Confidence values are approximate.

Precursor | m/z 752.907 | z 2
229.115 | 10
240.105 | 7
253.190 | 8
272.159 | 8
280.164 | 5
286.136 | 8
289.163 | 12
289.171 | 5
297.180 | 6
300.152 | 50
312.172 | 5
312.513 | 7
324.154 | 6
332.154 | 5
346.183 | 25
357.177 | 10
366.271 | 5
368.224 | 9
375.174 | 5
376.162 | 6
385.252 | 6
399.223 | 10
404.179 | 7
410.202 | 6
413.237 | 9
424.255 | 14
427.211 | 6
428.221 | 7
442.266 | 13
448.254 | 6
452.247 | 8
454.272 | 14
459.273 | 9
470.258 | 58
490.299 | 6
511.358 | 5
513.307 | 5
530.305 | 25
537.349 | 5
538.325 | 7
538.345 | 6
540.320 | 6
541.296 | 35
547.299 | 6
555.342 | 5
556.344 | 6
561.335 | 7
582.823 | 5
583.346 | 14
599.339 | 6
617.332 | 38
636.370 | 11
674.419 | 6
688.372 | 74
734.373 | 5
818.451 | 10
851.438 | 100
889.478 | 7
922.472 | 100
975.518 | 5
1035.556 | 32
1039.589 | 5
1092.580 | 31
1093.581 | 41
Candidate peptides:
- LQVELARLDYER [0.65]
Annotated peaks: 922.472: y7; 851.438: y6; 470.258: b4; 1035.556: y8; 583.346: b5; 442.266: a4; 636.370: b6-H2O; 357.177: int(QVE); 413.237: int(VELA); 452.247: b4-H2O

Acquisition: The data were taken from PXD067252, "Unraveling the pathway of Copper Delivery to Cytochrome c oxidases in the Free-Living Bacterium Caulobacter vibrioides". Taxon: Caulobacter vibrioides NA1000. Sample conditions: strain: NA1000; material: whole cells. The digesting enzyme was trypsin. The spectra were recorded on timsTOF Pro.